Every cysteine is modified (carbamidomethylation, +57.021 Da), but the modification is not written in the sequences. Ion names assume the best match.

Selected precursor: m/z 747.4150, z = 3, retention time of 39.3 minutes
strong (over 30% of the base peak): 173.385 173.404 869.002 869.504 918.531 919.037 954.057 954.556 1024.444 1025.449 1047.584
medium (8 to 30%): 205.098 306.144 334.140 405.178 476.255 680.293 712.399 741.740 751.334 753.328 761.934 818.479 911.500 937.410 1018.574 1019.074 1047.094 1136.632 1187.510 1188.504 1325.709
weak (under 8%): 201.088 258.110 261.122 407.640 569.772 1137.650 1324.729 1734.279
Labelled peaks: 205.098: b2; 258.110: int(GEA); 306.144: a3; 334.140: b3; 405.178: b4; 712.399: y13++; 741.740: prec-NH3+++; 761.934: y14++; 818.479: y15++; 869.002: y16++; 869.504: y16++ isotope; 911.500: y8; 918.531: y17++; 919.037: y17++ isotope; 954.057: y18++; 954.556: y18++ isotope; 1018.574: y19++; 1019.074: y19++ isotope; 1047.094: y20++; 1136.632: y10; 1324.729: y12
Sequence: FGEAVTLVVTSPKPPDLNTVR [near certain]
Calculated mass: 2239.2212 Da | Precursor error: +0.9 ppm | Share of listed intensity explained: 63% | Bond coverage: 11 of 20 | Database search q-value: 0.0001 | Species: Ferrimicrobium acidiphilum | Neutral mass: 2239.223 Da | Stretches of unproven order: T10-S11, P12-K13, P14-R21

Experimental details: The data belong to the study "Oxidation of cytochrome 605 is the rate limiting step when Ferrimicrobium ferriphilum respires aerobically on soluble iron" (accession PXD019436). The biological source of the sample is Ferrimicrobium acidiphilum DSM 19497. Sample details: run type: fraction series; strain: DSM 19497; material: cells; fraction: basic reverse phase fraction 02. Enzymatic digestion was performed using trypsin. Instrument: Orbitrap Fusion (fragmentation by HCD).